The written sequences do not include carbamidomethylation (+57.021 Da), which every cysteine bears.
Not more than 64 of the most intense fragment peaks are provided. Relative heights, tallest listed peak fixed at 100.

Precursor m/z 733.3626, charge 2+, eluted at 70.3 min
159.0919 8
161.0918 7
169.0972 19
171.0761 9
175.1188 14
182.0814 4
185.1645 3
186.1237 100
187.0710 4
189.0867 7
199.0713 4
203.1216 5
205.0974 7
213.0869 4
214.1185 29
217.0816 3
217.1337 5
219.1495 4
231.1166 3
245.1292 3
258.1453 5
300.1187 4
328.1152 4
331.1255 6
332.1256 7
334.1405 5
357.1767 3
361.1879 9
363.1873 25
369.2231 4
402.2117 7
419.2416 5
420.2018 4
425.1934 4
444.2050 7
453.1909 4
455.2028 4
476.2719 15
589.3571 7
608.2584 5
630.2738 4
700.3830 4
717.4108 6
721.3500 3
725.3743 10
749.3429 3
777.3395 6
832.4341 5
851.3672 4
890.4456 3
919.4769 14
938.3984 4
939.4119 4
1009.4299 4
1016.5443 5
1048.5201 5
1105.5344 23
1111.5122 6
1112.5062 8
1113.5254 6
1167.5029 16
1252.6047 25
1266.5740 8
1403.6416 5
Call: NVFGESDQLISEK (99%)
PTMs: none
Calculated monoisotopic mass: 1464.7096 Da
Share of listed intensity explained: 56%
Cleavages seen: 9 of 12
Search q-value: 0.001
Residues whose order the peaks leave open: N1-V2, S11-K13
Fragment assignments:
y3 363.1873
y4 476.2719
y5 589.3571
y6 717.4108
y7 832.4341
y8 919.4769
y9 1048.5201
y10 1105.5344
y11 1252.6047
b2 214.1185
b3 361.1879
y2-H2O 258.1453
y6-NH3 700.3830
a2 186.1237
int(GE) 187.0710
int(ES-CO) 189.0867
int(ES-H2O) 199.0713
int(FG) 205.0974
int(ES) 217.0816
int(SDQ) 331.1255
int(FGE) 334.1405
int(DQL) 357.1767

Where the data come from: Recorded for this sample: organism: Eulimnogammarus verrucosus; material: hemocytes. The enzyme used for digestion was trypsin. The instrument was Q Exactive.